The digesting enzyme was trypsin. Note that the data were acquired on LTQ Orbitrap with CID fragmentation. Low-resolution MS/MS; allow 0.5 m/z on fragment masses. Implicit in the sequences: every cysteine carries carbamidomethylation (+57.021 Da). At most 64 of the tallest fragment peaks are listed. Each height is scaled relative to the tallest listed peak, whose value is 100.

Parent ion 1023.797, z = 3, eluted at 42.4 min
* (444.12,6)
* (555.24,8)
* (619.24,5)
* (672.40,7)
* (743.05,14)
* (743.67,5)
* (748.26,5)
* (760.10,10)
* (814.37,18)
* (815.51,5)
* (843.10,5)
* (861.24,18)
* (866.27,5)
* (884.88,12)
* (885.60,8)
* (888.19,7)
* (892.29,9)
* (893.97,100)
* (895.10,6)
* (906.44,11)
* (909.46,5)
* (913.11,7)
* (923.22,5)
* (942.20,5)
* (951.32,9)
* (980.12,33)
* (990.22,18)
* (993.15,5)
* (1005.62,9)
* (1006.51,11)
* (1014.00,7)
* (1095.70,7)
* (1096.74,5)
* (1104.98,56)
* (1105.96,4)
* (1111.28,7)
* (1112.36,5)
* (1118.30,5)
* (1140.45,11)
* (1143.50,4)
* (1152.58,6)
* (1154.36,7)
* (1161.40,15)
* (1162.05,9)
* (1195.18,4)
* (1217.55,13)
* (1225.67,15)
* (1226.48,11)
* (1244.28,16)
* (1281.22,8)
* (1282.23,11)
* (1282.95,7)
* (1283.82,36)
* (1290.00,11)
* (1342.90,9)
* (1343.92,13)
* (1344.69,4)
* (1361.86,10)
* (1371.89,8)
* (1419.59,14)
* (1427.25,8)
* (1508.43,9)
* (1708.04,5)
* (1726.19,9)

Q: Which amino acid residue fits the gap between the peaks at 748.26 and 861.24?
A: The observed gap, 112.98, agrees with the residue mass of leucine or isoleucine (L/I), 113.08.

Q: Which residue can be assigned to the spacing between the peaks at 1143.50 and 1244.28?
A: The match is threonine (T): gap 100.78, residue mass 101.05.

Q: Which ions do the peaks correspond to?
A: 555.24 y5, 619.24 b5, 672.40 y13++, 743.05 y7, 748.26 b6, 814.37 y8, 815.51 y8 isotope, 861.24 b7, 884.88 y16-H2O++, 893.97 y16++, 909.46 y9-H2O, 951.32 y17++, 980.12 y18++, 990.22 y26+++, 1006.51 b8-H2O, 1104.98 y20++, 1111.28 b9, 1112.36 b9 isotope, 1140.45 a10, 1143.50 y11, 1152.58 y21-H2O++, 1161.40 y21++, 1244.28 y12, 1290.00 y23++, 1361.86 b24++, 1371.89 y24++, 1419.59 b25++, 1427.25 y25-H2O++, 1508.43 b13

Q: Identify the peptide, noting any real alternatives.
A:
  TPEYQELYSGDPQW[Dioxidation]VTESIAGMAHDGR 85%

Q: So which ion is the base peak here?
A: The ion at m/z 893.97 is y16++, corresponding to the last 16 residues (PQWVTESIAGMAHDGR), charge 2+.

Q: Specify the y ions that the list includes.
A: y5, y7, y8, y11, y12, y13, y16, y17, y18, y20, y21, y23, y24 and y26.

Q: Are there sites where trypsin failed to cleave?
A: No site was missed.

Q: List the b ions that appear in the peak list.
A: b5, b6, b7, b9, b13, b24 and b25.